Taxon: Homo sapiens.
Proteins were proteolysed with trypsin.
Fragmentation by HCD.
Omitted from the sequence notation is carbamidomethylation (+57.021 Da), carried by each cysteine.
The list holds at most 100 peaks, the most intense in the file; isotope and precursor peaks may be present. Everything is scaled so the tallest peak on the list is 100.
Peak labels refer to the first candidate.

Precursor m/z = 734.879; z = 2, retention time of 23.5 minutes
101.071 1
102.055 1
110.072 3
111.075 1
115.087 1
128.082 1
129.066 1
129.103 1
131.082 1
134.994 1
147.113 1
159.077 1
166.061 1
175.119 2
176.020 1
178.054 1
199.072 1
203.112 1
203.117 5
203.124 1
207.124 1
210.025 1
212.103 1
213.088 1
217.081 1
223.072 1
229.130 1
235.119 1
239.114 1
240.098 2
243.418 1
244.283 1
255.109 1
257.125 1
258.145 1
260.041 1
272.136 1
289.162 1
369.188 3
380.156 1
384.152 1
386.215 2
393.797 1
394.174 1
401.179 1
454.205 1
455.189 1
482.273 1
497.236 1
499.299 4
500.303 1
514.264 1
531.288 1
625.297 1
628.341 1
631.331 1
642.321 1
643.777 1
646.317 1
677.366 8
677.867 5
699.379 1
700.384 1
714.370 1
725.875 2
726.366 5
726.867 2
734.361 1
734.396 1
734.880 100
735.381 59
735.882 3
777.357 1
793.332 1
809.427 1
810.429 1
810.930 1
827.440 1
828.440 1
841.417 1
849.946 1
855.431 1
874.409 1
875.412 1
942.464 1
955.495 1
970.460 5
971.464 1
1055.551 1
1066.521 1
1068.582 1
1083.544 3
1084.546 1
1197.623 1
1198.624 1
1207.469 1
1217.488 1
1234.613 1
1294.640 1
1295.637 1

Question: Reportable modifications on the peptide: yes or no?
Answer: No, nothing to report.

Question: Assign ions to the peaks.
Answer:
y1: 175.12
y2: 289.16
y3: 386.22
y4: 499.30
y5: 628.34
y6: 699.38
y7: 827.44
y8: 955.50
y9: 1068.58
y10: 1197.62
y11++: 677.37
b2: 272.14
b3: 401.18
b4: 514.26
b5: 642.32
b7: 841.42
b8: 970.46
b9: 1083.54
b11: 1294.64
y3-NH3: 369.19
y4-NH3: 482.27
y7-H2O: 809.43
b2-NH3: 255.11
b3-NH3: 384.15
b4-NH3: 497.24
b5-NH3: 625.30
b9-NH3: 1066.52
a8: 942.46
a9: 1055.55
precursor-H2O++: 725.88
precursor-NH3++: 726.37
precursor++: 734.88
internal PN: 212.10
internal QQ-CO: 229.13
internal QQ: 257.13
Imm-Q: 101.07
Imm-E: 102.06
y4 isotope: 500.30
y11++ isotope: 677.87
y6 isotope: 700.38
precursor-NH3++ isotope: 726.87
precursor++ isotope: 735.38
precursor++ 2nd isotope: 735.88
y7-H2O isotope: 810.43
y7 isotope: 828.44
b8 isotope: 971.46
b9 isotope: 1084.55
y10 isotope: 1198.62
b11 isotope: 1295.64

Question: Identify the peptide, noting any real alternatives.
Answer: DRELQQAELPNR 99%

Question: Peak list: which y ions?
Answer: y1, y2, y3, y4, y5, y6, y7, y8, y9, y10 and y11.

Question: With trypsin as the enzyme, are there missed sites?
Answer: The number of missed sites is 1: after R2.

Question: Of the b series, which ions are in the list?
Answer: b2, b3, b4, b5, b7, b8, b9 and b11.

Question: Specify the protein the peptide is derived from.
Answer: Pre-mRNA-processing factor 40 homolog B (PRPF40B, Q6NWY9), residues 820 to 831.